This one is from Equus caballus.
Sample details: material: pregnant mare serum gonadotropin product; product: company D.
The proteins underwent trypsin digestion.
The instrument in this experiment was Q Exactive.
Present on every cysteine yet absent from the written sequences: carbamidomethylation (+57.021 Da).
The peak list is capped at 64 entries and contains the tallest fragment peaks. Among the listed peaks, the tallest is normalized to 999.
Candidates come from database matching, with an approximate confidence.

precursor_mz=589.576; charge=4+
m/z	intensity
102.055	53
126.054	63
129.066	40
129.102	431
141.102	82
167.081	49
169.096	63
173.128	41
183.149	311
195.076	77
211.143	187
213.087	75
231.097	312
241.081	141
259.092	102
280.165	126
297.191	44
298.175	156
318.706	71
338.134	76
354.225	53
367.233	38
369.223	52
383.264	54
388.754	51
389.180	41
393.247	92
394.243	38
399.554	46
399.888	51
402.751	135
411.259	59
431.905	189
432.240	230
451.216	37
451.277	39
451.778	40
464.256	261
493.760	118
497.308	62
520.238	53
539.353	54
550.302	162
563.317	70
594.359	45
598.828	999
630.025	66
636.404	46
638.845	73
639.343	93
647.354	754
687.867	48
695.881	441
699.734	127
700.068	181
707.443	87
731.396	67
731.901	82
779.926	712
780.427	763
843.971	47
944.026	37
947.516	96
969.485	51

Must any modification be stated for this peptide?
No, none to report.

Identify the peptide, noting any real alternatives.
EEPLSLKPAPPPISGPGYRPRP
Reliability: confident

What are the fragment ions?
369.223 [y3]; 493.760 [y9++]; 550.302 [y10++]; 598.828 [y11++]; 399.554 [y11+++]; 647.354 [y12++]; 431.905 [y12+++]; 695.881 [y13++]; 464.256 [y13+++]; 731.396 [y14++]; 779.926 [y15++]; 843.971 [y16++]; 944.026 [y18++]; 699.734 [y20+++]; 259.092 [b2]; 969.485 [y9-NH3]; 638.845 [y12-NH3++]; 241.081 [b2-H2O]; 338.134 [b3-H2O]; 451.216 [b4-H2O]; 947.516 [b9-H2O]; 102.055 [a1]; 231.097 [a2]; 141.102 [int. PA-CO]; 169.096 [int. PA]; 183.149 [int. PL-CO]; 211.143 [int. PL]; 280.165 [int. PLS-H2O]; 297.191 [int. KPA]; 298.175 [int. PLS]; 394.243 [int. KPAP]; 411.259 [int. PLSL]; 539.353 [int. PLSLK]; 636.404 [int. PLSLKP]; 399.888 [y11+++ isotope]; 432.240 [y12+++ isotope]; 639.343 [y12-NH3++ isotope]; 700.068 [y20+++ isotope]; 731.901 [y14++ isotope]; 780.427 [y15++ isotope]

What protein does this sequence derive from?
Fibrinogen beta chain (FGB, F6PH38), residues 58 to 79.

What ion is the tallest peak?
The m/z 598.828 peak is y11++, meaning the last 11 residues (PISGPGYRPRP), charge 2+.